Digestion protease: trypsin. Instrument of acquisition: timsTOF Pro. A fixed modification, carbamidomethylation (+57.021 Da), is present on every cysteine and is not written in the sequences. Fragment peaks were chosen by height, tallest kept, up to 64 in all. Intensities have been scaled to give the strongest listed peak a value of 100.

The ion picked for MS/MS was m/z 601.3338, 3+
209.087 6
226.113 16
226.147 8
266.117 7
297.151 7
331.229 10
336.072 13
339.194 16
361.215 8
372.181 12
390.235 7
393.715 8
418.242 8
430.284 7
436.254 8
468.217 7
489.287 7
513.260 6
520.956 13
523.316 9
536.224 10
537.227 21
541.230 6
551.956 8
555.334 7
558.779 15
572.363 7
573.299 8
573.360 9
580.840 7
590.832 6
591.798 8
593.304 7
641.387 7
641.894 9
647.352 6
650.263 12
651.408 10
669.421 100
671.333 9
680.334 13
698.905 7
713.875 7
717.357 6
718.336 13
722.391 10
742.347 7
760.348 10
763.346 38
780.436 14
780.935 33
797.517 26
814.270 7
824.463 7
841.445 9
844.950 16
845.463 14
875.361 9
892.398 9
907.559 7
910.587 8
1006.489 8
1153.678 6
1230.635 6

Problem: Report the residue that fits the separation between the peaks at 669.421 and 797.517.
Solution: The match is lysine (K): gap 128.096, residue mass 128.095.

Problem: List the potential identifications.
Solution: LEYDKENIKPQILAK
Posterior probability: 99%

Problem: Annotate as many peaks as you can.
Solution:
y3: 331.229
KEN internal: 372.181
PQILA internal: 523.316
y5-17: 555.334
b9-17^2: 558.779
y5: 572.363
y11^2: 641.387
y11^2 isotope: 641.894
y6: 669.421
b11-17^2: 671.333
y12^2: 698.905
b6-18: 760.348
y13^2: 780.436
y7: 797.517
y14^2: 844.950
b7-17: 875.361
b7: 892.398
y8: 910.587
y10: 1153.678
b10: 1230.635

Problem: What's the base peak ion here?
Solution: m/z 669.421 is due to y6, that is, the last 6 residues (PQILAK), charge 1+.

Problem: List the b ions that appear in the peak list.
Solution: b7 and b10.

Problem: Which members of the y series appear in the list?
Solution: y3, y5, y6, y7, y8, y10, y11, y12, y13 and y14.

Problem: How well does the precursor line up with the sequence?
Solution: From the calculated m/z, 601.3401, an error of -10.5 ppm follows.